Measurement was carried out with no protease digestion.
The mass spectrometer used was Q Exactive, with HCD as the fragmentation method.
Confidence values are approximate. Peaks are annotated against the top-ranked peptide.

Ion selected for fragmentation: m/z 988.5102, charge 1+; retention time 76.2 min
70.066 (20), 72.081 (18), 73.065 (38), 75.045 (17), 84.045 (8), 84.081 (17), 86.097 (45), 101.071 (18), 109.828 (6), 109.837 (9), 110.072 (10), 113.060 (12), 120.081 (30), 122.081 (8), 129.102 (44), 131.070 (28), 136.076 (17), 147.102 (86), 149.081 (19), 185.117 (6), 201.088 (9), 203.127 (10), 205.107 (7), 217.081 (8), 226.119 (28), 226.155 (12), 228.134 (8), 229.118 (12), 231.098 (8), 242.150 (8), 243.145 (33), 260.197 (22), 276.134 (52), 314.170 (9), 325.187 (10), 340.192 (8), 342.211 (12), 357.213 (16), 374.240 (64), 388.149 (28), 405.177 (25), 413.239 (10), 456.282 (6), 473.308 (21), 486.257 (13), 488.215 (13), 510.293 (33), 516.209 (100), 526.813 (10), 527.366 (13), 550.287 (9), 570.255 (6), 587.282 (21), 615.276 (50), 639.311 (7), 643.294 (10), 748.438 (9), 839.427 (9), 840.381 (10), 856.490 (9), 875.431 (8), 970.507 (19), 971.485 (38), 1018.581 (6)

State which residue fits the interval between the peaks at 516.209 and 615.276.
The step is 99.067; valine (V) has residue mass 99.068 and matches it.

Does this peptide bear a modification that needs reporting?
Yes. The peptide carries the following: cyclisation to pyroglutamate on the N-terminus.

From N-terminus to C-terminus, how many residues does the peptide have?
Its length is 8 residues.

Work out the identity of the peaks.
imm V at 72.081, a1 at 84.045, imm K-NH3 at 84.081, imm L/I at 86.097, imm Q at 101.071, imm F at 120.081, y2 at 260.197, internal-VNK at 342.211, y3 at 374.240, b3 at 388.149, internal-EFQ at 405.177, y4-NH3 at 456.282, y4 at 473.308, a4 at 488.215, b4 at 516.209, a5 at 587.282, b5 at 615.276, y6 at 748.438, b7-NH3 at 840.381, p-H2O at 970.507, p-NH3 at 971.485

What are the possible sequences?
#1 [-17.0265]-QEFQVNKL (confident)